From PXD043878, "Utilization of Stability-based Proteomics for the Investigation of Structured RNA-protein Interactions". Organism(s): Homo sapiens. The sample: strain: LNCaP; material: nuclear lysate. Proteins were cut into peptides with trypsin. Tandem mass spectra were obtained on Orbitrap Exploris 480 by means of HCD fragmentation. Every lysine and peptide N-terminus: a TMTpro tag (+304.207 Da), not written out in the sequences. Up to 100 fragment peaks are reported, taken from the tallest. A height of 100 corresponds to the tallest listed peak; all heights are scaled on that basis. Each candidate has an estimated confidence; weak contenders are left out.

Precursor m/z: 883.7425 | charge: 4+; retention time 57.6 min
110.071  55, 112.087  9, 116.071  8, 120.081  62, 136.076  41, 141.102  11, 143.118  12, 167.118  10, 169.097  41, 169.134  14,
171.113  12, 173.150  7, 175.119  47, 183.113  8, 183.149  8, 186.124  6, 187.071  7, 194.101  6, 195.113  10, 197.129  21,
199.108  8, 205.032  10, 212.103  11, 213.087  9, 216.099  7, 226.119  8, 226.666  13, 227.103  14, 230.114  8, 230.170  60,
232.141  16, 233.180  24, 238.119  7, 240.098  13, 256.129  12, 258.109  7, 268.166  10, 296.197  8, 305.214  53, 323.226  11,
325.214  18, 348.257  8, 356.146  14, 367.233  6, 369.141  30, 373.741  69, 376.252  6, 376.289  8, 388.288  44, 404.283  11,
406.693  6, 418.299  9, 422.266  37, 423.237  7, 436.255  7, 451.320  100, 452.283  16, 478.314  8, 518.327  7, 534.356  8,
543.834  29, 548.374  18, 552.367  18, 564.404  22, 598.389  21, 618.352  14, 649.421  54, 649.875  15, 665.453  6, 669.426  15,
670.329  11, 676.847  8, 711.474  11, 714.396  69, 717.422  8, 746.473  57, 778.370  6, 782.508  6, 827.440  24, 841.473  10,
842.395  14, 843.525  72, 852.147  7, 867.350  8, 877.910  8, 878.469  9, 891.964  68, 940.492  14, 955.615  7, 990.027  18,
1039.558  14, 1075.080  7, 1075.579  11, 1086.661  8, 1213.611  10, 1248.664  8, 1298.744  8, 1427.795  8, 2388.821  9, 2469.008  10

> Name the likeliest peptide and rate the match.
FAKMPDEPEEPVVAVSSPAVPPPTK [confident]

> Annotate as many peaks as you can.
451.320 y1, 552.367 y2, 649.421 y3, 325.214 y3++, 746.473 y4, 373.741 y4++, 843.525 y5, 422.266 y5++, 452.283 b1, 955.615 b3, 478.314 b3++, 1086.661 b4, 543.834 b4++, 1298.744 b6, 649.875 b6++, 1427.795 b7, 714.396 b7++, 827.440 b9++, 891.964 b10++, 940.492 b11++, 990.027 b12++, 1039.558 b13++, 1075.080 b14++, 534.356 y2-H2O, 141.102 internal-PA-CO, 143.118 internal-VA-CO, 167.118 internal-PP-CO, 169.097 internal-PA, 169.134 internal-PV-CO, 171.113 internal-VA, 195.113 internal-PP, 197.129 internal-PV, 199.108 internal-PT, 213.087 internal-PD, 227.103 internal-EP, 238.119 internal-SPA-H2O, 256.129 internal-SPA, 268.166 internal-PAV, 296.197 internal-PVV, 356.146 internal-EPE, 367.233 internal-PVVA, 120.081 imm F, 305.214 cleaved tag, 1075.579 b14++ M+1

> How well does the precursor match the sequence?
Since the calculated m/z is 883.7452, the error works out to -3.0 ppm.

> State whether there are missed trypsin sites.
Yes; the enzyme missed 1, after K3.

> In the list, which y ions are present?
y1, y2, y3, y4 and y5.